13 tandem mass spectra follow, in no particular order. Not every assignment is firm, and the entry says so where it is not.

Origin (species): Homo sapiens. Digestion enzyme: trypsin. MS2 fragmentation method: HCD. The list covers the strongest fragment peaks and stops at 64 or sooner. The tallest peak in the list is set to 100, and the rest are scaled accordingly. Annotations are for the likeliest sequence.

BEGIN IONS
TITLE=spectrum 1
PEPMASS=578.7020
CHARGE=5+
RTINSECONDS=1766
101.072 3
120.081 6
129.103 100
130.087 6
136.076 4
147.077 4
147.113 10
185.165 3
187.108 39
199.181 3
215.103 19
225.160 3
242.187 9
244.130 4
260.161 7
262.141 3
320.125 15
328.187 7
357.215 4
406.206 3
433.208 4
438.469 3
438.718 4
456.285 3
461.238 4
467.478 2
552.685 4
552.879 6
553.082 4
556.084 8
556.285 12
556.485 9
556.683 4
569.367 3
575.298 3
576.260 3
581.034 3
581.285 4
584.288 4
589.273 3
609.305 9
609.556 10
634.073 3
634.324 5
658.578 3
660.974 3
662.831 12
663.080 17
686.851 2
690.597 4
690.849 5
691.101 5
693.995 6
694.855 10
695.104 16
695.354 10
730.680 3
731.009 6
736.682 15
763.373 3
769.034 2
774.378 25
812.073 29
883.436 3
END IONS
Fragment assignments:
- y_1+ +K, 147.113
- y_2+ +D, 262.141
- y_4+ +QA, 461.238
- y_5+ +D, 576.260
- y_14+++, 584.288
- y_16+++ +DD, 660.974
- y_17+++ +V, 693.995
- y_18+++ +Q, 736.682
- y_19+++ +L, 774.378
- y_20+++ +L, 812.073
- y_22+++ +DV, 883.436
- y_23^5 +K, 556.084
- b_2+ +LK, 242.187
- b_3+ +D, 357.215
- b_4+ +V, 456.285
- b_5+ +L, 569.367
- y_1-H2O+, 129.103
- y_1-NH3+, 130.087
- y_2-H2O+, 244.130
- b_2-NH3+, 225.160
- precursor-NH3^5, 575.298
- internal-DVL, 328.187
- Imm-Q, 101.072
- Imm-Y, 136.076
- y_23^5 13C, 556.285
- y_23^5 13C2, 556.485
- y_23^5 13C3, 556.683
Candidate sequences: {"LKDVLLQVDDERRNAEQYKDQADK": 0.99}
Bonds covered: 13 of 23

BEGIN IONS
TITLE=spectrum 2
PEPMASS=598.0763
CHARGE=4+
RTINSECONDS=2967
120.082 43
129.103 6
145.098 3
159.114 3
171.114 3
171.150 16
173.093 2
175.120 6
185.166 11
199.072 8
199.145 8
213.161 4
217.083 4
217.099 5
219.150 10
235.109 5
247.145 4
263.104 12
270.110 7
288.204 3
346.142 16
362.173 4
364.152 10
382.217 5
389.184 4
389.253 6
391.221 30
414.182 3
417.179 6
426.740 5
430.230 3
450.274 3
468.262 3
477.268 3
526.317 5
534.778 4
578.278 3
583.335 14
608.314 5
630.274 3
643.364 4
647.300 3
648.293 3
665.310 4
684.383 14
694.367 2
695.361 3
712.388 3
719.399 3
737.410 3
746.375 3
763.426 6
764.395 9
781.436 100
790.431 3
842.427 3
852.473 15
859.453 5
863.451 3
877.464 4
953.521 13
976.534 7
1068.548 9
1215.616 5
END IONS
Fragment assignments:
- y_1+ +R, 175.120
- y_2+ +L, 288.204
- y_3+ +T, 389.253
- y_4+ +H, 526.317
- y_5+ +G, 583.335
- y_6+ +T, 684.383
- y_7+ +P, 781.436
- y_7++, 391.221
- y_8+ +A, 852.473
- y_8++, 426.740
- y_9+ +T, 953.521
- y_9++, 477.268
- y_10+ +D, 1068.548
- y_10++, 534.778
- y_11+ +F, 1215.616
- y_11++, 608.314
- b_2+ +LV, 213.161
- b_6+, 643.364
- b_7+ +F, 790.431
- b_8+ +S, 877.464
- b_9+ +V, 976.534
- y_7-H2O+, 763.426
- y_7-H2O++, 382.217
- y_9-H2O++, 468.262
- b_8-H2O+, 859.453
- b_8-H2O++, 430.230
- a_2+, 185.166
- internal-TA-CO, 145.098
- internal-VV-CO, 171.150
- internal-TA, 173.093
- internal-DT-H2O, 199.072
- internal-VV, 199.145
- internal-DT, 217.083
- internal-FS-H2O, 217.099
- internal-VF-CO, 219.150
- internal-FS, 235.109
- internal-VF, 247.145
- internal-FD, 263.104
- internal-FDT-H2O, 346.142
- internal-VFD, 362.173
- internal-FDT, 364.152
- Imm-F, 120.082
Candidate sequences: {"LVKGMNFSVVVFDTAPTGHTLR": 0.99}
Bonds covered: 16 of 21

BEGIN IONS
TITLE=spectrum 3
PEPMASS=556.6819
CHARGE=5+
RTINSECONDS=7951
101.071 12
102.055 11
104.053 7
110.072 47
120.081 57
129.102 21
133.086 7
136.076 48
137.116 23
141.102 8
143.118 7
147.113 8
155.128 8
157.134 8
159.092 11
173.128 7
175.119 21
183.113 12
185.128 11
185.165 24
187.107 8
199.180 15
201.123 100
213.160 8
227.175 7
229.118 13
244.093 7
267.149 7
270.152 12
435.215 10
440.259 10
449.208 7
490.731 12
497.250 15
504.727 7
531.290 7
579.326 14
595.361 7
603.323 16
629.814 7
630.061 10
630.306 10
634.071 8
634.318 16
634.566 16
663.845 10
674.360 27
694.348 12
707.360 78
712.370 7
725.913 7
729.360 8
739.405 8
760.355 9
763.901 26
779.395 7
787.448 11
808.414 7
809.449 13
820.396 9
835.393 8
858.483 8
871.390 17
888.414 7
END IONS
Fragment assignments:
- y_1+ +R, 175.119
- y_4+ +QIY, 579.326
- y_5+ +D, 694.348
- y_10++, 663.845
- y_11++ +S, 707.360
- y_12++ +I, 763.901
- y_19+++, 779.395
- y_20+++ +S, 808.414
- b_2+ +DL, 229.118
- a_2+, 201.123
- internal-DQ, 244.093
- Imm-Q, 101.071
- Imm-E, 102.055
- Imm-H, 110.072
- Imm-F, 120.081
- Imm-Y, 136.076
Candidate sequences: {"DLQSSDRLSNHISSLFREDQIYR": 0.90}
Bonds covered: 9 of 22

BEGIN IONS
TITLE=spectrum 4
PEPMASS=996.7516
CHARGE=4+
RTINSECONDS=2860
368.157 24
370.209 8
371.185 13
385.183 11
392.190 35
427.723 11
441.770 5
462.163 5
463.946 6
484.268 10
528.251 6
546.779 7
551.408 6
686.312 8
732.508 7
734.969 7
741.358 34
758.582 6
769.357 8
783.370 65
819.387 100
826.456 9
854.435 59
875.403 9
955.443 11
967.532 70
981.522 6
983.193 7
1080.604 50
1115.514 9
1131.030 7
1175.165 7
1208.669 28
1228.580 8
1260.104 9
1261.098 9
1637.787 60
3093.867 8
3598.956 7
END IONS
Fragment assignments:
- y_4+, 528.251
- y_6+ +AS, 686.312
- y_7+ +P, 783.370
- y_7++, 392.190
- y_9+ +TA, 955.443
- y_11+ +LC[Carbamidomethyl], 1228.580
- y_15+, 1637.787
- y_15++, 819.387
- y_22++, 1260.104
- b_4+, 484.268
- b_6+ +EQ, 741.358
- b_6++, 371.185
- b_7+ +L, 854.435
- b_7++, 427.723
- b_8+ +L, 967.532
- b_9+ +L, 1080.604
- b_10+ +Q, 1208.669
- y_20-NH3++, 1131.030
- a_7+, 826.456
- internal-QLQ, 370.209
- internal-QQQ, 385.183
Candidate sequences: {"RAQQEQLLLQKQLQQQQQQPPSQLC[Carbamidomethyl]TAPASSHER via the M+1 peak": 0.30, "RAQQEQLLLQKQ[Deamidated]LQQQQQQPPSQLC[Carbamidomethyl]TAPASSHER": 0.20, "RAQQEQLLLQKQLQQQQQQ[Deamidated]PPSQLC[Carbamidomethyl]TAPASSHER": 0.10, "RAQQEQLLLQKQLQ[Deamidated]QQQQQPPSQLC[Carbamidomethyl]TAPASSHER": 0.05}

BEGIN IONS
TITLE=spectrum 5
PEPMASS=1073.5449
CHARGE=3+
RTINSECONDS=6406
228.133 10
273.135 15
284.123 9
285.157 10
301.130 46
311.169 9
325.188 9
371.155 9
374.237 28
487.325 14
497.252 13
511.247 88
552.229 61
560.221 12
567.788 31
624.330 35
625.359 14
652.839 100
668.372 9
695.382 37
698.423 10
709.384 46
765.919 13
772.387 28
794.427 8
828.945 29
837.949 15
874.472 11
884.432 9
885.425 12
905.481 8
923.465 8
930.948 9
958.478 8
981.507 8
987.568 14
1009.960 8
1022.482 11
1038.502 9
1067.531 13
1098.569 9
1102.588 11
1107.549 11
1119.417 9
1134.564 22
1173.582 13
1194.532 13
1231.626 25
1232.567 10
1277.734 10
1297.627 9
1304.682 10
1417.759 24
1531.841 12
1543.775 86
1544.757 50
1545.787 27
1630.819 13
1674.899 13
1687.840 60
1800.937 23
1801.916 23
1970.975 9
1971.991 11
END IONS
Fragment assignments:
- y_3+ +NLK, 374.237
- y_4+ +I, 487.325
- y_7+ +NC[Carbamidomethyl]I, 874.472
- y_8+ +L, 987.568
- y_9+ +D, 1102.588
- y_10+ +E, 1231.626
- y_13+ +PSQ, 1543.775
- y_13++, 772.387
- y_14+ +S, 1630.819
- y_15+ +G, 1687.840
- y_16+ +L, 1800.937
- b_2+ +HY, 301.130
- b_7+, 884.432
- b_8++ +H, 511.247
- b_9+ +I, 1134.564
- b_9++, 567.788
- b_10++ +L, 624.330
- b_11+ +G, 1304.682
- b_11++, 652.839
- b_12+ +I, 1417.759
- b_12++, 709.384
- b_13++ +L, 765.919
- b_14++ +G, 794.427
- b_15+ +S, 1674.899
- b_15++, 837.949
- b_15-H2O++, 828.945
- b_20-NH3++, 1107.549
- a_2+, 273.135
- precursor-NH3+++, 1067.531
- internal-LN, 228.133
Candidate sequences: {"HYLDQLNHILGILGSPSQEDLNC[Carbamidomethyl]IINLK via the M+1 peak": 0.90}
Bonds covered: 16 of 27

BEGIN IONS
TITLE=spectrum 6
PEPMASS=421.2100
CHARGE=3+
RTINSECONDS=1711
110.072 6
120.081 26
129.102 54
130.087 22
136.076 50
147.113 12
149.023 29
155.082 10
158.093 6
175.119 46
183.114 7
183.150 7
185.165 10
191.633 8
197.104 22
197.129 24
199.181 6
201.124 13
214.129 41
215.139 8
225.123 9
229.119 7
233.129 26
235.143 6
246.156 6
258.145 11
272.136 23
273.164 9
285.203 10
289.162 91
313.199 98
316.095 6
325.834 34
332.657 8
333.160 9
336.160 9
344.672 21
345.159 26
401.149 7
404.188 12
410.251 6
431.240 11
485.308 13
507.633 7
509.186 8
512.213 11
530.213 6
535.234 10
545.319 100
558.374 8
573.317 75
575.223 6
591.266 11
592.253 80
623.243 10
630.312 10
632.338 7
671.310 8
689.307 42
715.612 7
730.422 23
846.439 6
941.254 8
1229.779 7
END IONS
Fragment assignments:
- y_1+ +R, 175.119
- y_2+ +N, 289.162
- y_3+ +N[Deamidated], 404.188
- y_4+ +M, 535.234
- y_5+ +G, 592.253
- y_6+ +P, 689.307
- y_6++, 345.159
- b_2+ +GR, 214.129
- b_3+ +V, 313.199
- b_4+ +P, 410.251
- b_5+ +Y, 573.317
- y_1-NH3+, 158.093
- y_2-NH3+, 272.136
- y_5-NH3+, 575.223
- b_2-NH3+, 197.104
- a_3+, 285.203
- a_5+, 545.319
- internal-PG, 155.082
- internal-VP, 197.129
- internal-PGMN[Deamidated], 401.149
- Imm-Y, 136.076
Candidate sequences: {"GRVPYPGMN[Deamidated]NR": 0.99}
Bonds covered: 9 of 10

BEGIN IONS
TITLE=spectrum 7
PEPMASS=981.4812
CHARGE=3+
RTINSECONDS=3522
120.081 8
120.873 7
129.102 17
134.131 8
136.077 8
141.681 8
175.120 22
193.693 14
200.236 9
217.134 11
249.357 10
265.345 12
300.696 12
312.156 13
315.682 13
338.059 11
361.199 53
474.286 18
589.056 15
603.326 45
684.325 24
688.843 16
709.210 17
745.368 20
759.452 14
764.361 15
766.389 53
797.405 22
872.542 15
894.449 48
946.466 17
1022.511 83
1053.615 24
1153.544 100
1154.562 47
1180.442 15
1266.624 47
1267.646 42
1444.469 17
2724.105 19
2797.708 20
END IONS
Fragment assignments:
- y_1+ +R, 175.120
- y_2+ +W, 361.199
- y_3+ +I, 474.286
- y_4+ +E, 603.326
- y_5+ +Y, 766.389
- y_6+ +Q, 894.449
- y_7+ +Q, 1022.511
- y_8+ +M, 1153.544
- y_9+ +L, 1266.624
- b_6+, 684.325
- b_7+ +L, 797.405
- y_10-H2O++, 688.843
- internal-PDV, 312.156
- Imm-F, 120.081
- Imm-Y, 136.077
Candidate sequences: {"DKEPDVLFVGDSM[Oxidation]VQLMQQYEIWR": 0.90}
Bonds covered: 11 of 23

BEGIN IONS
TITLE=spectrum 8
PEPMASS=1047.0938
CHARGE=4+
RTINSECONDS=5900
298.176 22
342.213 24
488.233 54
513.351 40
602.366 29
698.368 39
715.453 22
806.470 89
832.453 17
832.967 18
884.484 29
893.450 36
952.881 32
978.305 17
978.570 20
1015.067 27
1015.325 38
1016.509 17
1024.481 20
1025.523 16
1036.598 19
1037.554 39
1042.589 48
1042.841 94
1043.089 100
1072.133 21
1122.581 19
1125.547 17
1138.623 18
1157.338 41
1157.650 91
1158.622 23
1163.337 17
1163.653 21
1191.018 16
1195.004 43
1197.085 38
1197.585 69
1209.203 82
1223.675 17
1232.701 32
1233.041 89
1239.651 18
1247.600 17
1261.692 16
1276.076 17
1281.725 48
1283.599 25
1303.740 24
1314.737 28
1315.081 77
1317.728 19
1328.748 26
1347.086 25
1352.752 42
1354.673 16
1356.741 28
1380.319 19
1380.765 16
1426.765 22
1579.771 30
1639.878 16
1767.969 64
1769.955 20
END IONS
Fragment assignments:
- y_4+, 488.233
- y_6+ +PL, 698.368
- y_11+, 1328.748
- y_15+, 1769.955
- y_21++, 1209.203
- y_21+++, 806.470
- y_32+++, 1195.004
- y_33+++ +I, 1232.701
- y_34+++ +F, 1281.725
- y_36+++ +NV, 1352.752
- b_3+ +KNV, 342.213
- b_5+ +FI, 602.366
- b_6+ +I, 715.453
- b_13+, 1426.765
- b_16+ +IID, 1767.969
- b_16++, 884.484
- b_24++, 1314.737
- b_26+++ +LD, 952.881
- b_33+++, 1233.041
- b_35+++ +PD, 1303.740
- precursor-NH3++++, 1042.589
- precursor-NH3++++ 13C, 1042.841
- precursor-NH3++++ 13C2, 1043.089
Candidate sequences: {"KNVFIIGATNRPDIIDPAILRPGRLDQLIYIPLPDEK via the M+1 peak": 0.90}
Bonds covered: 13 of 36

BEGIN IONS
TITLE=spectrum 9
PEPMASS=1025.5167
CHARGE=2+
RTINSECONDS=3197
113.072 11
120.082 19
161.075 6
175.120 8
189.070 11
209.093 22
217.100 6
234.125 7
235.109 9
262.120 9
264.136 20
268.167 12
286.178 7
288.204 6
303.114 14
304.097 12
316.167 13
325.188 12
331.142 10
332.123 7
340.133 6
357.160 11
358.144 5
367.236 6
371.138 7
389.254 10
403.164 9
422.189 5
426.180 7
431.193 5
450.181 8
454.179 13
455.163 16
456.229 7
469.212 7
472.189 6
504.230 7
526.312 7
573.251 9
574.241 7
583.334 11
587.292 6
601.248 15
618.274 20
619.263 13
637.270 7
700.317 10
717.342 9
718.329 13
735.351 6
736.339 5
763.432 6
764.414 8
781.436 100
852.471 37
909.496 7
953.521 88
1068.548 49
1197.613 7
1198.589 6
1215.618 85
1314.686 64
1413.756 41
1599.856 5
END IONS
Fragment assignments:
- y_1+ +R, 175.120
- y_2+ +L, 288.204
- y_3+ +T, 389.254
- y_4+ +H, 526.312
- y_5+ +G, 583.334
- y_7+ +PT, 781.436
- y_8+ +A, 852.471
- y_9+ +T, 953.521
- y_10+ +D, 1068.548
- y_11+ +F, 1215.618
- y_12+ +V, 1314.686
- y_13+ +V, 1413.756
- y_15+ +SV, 1599.856
- b_2+ +GM, 189.070
- b_3+ +N, 303.114
- b_4+ +F, 450.181
- b_7+ +SVV, 735.351
- y_7-H2O+, 763.432
- y_7-NH3+, 764.414
- y_11-H2O+, 1197.613
- y_11-NH3+, 1198.589
- b_6-H2O+, 618.274
- b_6-NH3+, 619.263
- b_7-H2O+, 717.342
- b_7-NH3+, 718.329
- a_2+, 161.075
- a_4+, 422.189
- internal-FS-H2O, 217.100
- internal-NF-CO, 234.125
- internal-FS, 235.109
- internal-NF, 262.120
- internal-SVV-H2O, 268.167
- internal-SVV, 286.178
- Imm-F, 120.082
Candidate sequences: {"GMNFSVVVFDTAPTGHTLR via the M+1 peak": 0.90}
Bonds covered: 15 of 18

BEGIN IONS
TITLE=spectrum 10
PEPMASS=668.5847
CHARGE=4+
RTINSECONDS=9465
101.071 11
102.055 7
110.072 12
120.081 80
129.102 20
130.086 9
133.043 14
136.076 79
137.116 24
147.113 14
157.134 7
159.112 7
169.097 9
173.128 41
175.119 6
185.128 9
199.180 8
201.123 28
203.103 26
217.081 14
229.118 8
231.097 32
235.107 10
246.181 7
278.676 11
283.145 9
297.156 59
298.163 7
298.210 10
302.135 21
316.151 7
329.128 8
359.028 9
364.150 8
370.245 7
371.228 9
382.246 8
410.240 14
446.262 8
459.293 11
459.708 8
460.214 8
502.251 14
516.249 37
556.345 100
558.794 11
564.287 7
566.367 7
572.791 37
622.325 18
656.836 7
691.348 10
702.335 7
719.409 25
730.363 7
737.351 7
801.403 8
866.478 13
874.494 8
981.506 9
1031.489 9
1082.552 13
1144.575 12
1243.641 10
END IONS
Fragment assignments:
- y_1+ +K, 147.113
- y_4+ +AQI, 459.293
- y_5+ +P, 556.345
- y_5++, 278.676
- y_6+ +Y, 719.409
- y_7+ +F, 866.478
- y_8+ +D, 981.506
- y_9+ +T, 1082.552
- b_2+ +TE, 231.097
- b_3+ +A, 302.135
- b_8++, 459.708
- b_9+ +L, 1031.489
- b_9++, 516.249
- b_10+ +L, 1144.575
- b_10++, 572.791
- b_11+ +V, 1243.641
- b_11++, 622.325
- b_12++ +C[Carbamidomethyl], 702.335
- y_1-H2O+, 129.102
- y_1-NH3+, 130.086
- y_3-H2O+, 370.245
- y_3-NH3+, 371.228
- a_2+, 203.103
- internal-AL-CO, 157.134
- internal-PA, 169.097
- internal-VT-CO, 173.128
- internal-AL, 185.128
- internal-VT, 201.123
- internal-TD, 217.081
- internal-LN[Deamidated], 229.118
- internal-PAQ, 297.156
- internal-VTD, 316.151
- internal-TDF, 364.150
- internal-PAQI, 410.240
- internal-HHNL, 502.251
- Imm-Q, 101.071
- Imm-E, 102.055
- Imm-H, 110.072
- Imm-F, 120.081
- Imm-C(cam), 133.043
- Imm-Y, 136.076
Candidate sequences: {"TEALN[Deamidated]HHNLLVC[Carbamidomethyl]SVTDFYPAQIK": 0.60, "TEALNHHN[Deamidated]LLVC[Carbamidomethyl]SVTDFYPAQIK": 0.40}

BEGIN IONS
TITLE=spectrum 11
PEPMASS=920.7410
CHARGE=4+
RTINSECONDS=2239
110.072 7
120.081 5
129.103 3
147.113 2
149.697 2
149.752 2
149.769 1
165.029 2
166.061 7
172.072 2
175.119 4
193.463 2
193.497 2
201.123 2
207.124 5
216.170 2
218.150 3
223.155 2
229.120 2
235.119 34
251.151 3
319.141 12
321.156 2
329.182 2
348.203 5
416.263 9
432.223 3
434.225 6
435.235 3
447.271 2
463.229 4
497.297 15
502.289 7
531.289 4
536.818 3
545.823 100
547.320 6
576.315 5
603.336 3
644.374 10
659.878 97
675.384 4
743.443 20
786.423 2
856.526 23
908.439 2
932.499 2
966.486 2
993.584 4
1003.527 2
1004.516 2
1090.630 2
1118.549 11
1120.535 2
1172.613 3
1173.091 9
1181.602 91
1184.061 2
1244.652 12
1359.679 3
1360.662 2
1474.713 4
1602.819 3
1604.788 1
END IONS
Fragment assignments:
- y_1+ +R, 175.119
- y_3+ +QL, 416.263
- y_4+ +D, 531.289
- y_5+ +L, 644.374
- y_6+ +V, 743.443
- y_7+ +L, 856.526
- y_8+ +H, 993.584
- y_8++, 497.297
- y_9+ +P, 1090.630
- y_9++, 545.823
- y_10++ +D, 603.336
- y_11++ +L, 659.878
- y_9-H2O++, 536.818
- b_20-H2O++, 1172.613
- b_20-NH3++, 1173.091
- internal-LD-CO, 201.123
- internal-PH-CO, 207.124
- internal-HL-CO, 223.155
- internal-LD, 229.120
- internal-PH, 235.119
- internal-HL, 251.151
- internal-PHL, 348.203
- internal-PHLV, 447.271
- internal-LDPH, 463.229
- internal-PHLVLD, 675.384
- Imm-H, 110.072
- Imm-F, 120.081
Candidate sequences: {"[Carbamyl]-NTNPNFVRC[Carbamidomethyl]IIPNHEKKAGKLDPHLVLDQLR": 0.90}
Bonds covered: 10 of 30

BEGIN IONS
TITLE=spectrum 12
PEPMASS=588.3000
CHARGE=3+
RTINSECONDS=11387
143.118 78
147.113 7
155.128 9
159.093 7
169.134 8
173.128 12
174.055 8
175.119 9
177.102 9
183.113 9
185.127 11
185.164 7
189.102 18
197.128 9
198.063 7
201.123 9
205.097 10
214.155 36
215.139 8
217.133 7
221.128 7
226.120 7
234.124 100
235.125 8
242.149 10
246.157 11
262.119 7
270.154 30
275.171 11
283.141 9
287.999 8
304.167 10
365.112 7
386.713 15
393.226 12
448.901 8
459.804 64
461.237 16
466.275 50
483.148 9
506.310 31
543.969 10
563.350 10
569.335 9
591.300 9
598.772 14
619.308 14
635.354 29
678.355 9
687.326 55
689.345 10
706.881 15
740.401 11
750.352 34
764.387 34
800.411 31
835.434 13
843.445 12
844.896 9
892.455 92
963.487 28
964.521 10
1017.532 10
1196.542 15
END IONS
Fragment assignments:
- y_1+ +R, 175.119
- y_2+ +A, 246.157
- y_3+ +F, 393.226
- y_4+ +L, 506.310
- y_5+ +E, 635.354
- y_7+ +AE, 835.434
- y_8+ +G, 892.455
- y_9+ +A, 963.487
- b_6+, 687.326
- b_7+ +L, 800.411
- internal-LAG, 242.149
Candidate sequences: {"MAVRNN[Deamidated]LAGAEELFAR": 0.55, "MAVRN[Deamidated]NLAGAEELFAR": 0.40}

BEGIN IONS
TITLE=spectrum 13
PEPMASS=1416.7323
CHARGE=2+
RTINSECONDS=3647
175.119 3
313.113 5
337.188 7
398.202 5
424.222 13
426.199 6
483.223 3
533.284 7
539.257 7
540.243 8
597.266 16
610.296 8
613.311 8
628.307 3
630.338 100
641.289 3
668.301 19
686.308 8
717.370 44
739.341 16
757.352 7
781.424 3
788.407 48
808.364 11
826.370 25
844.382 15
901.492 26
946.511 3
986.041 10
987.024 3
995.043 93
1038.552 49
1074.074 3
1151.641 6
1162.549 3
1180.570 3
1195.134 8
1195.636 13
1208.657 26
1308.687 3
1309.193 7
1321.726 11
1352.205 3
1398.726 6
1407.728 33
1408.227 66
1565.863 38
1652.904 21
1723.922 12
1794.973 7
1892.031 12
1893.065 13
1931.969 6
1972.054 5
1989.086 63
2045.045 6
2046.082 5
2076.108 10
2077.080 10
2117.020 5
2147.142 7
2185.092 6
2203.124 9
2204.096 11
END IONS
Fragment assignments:
- y_1+ +R, 175.119
- y_4+ +PNF, 533.284
- y_5+ +P, 630.338
- y_6+ +S, 717.370
- y_7+ +A, 788.407
- y_8+ +I, 901.492
- y_9+ +H, 1038.552
- y_10+ +L, 1151.641
- y_11+ +G, 1208.657
- y_12+ +L, 1321.726
- y_14+ +PF, 1565.863
- y_15+ +S, 1652.904
- y_16+ +A, 1723.922
- y_17+ +A, 1794.973
- y_18+ +P, 1892.031
- y_18++, 946.511
- y_19+ +P, 1989.086
- y_19++, 995.043
- y_20+ +S, 2076.108
- y_21+ +A, 2147.142
- y_21++, 1074.074
- y_25++, 1195.134
- y_28++ +GGL, 1308.687
- y_29++ +S, 1352.205
- b_9+, 686.308
- b_10+ +A, 757.352
- b_11+ +S, 844.382
- b_15+, 1180.570
- b_22+, 1931.969
- b_23+ +I, 2045.045
- b_25+ +AS, 2203.124
- y_5-NH3+, 613.311
- y_19-NH3+, 1972.054
- y_19-H2O++, 986.041
- b_4-H2O+, 313.113
- b_5-H2O+, 426.199
- b_6-H2O+, 483.223
- b_7-H2O+, 540.243
- b_8-H2O+, 597.266
- b_9-H2O+, 668.301
- b_10-H2O+, 739.341
- b_11-H2O+, 826.370
- b_15-H2O+, 1162.549
- b_25-H2O+, 2185.092
- precursor-H2O++, 1407.728
- precursor-NH3++, 1408.227
- internal-PPAA, 337.188
- internal-PPAAS, 424.222
- y_25++ 13C, 1195.636
- y_28++ 13C, 1309.193
Candidate sequences: {"ESGGLGGGAASPPAASPFLGLHIASPPNFR": 0.99}
Bonds covered: 21 of 29